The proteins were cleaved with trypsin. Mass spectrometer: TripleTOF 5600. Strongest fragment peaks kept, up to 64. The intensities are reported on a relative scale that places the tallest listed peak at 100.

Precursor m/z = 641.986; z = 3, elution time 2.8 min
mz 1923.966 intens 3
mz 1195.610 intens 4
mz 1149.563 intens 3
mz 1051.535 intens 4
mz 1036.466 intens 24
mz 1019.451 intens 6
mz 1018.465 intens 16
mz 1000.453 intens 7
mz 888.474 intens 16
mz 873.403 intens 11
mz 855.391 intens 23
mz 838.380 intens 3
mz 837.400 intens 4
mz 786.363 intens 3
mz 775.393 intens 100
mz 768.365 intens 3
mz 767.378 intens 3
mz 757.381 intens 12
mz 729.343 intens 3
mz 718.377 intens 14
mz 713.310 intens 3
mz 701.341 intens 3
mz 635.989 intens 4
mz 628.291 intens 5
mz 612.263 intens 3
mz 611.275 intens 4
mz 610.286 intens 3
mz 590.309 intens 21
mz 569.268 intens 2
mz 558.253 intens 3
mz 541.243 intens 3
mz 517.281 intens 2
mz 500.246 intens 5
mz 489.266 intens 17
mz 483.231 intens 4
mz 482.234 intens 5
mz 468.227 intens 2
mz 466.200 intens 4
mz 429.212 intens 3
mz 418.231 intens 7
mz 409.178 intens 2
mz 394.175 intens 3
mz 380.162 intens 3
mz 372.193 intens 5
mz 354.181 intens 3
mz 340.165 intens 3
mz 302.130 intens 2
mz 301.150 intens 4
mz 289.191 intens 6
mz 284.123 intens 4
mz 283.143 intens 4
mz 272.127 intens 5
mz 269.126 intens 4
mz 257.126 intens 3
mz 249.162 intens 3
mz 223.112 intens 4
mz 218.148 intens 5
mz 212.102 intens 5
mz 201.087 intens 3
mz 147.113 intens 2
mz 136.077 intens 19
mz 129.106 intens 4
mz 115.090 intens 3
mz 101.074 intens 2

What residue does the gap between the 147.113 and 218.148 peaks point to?
For a gap of 71.035, the match is alanine (A), with residue mass 71.037.

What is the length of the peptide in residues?
Its length is 20 residues.

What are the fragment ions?
m/z 136.077: imm Y
m/z 147.113: y1+
m/z 201.087: int(AE)
m/z 218.148: y2+
m/z 257.126: int(QQ)
m/z 283.143: b4-H2O+
m/z 289.191: y3+
m/z 301.150: b4+
m/z 354.181: b5-H2O+
m/z 372.193: b5+
m/z 418.231: y4+
m/z 482.234: b6-H2O+
m/z 489.266: y5+
m/z 500.246: b6+
m/z 590.309: y6+
m/z 610.286: b7-H2O+
m/z 611.275: b7-NH3+
m/z 635.989: p-H2O+++
m/z 701.341: y7-NH3+
m/z 718.377: y7+
m/z 729.343: b8+
m/z 757.381: y8-H2O+
m/z 768.365: b9-H2O+
m/z 775.393: y8+
m/z 786.363: b9+
m/z 855.391: b10-H2O+
m/z 873.403: b10+
m/z 888.474: y9+
m/z 1018.465: b11-H2O+
m/z 1019.451: b11-NH3+
m/z 1036.466: b11+
m/z 1051.535: y10+
m/z 1149.563: b12+
m/z 1195.610: y12+

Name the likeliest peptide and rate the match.
AAGTAQQTGSYIGQTAEAAK
Chance of being right: 99%
Alternatives: -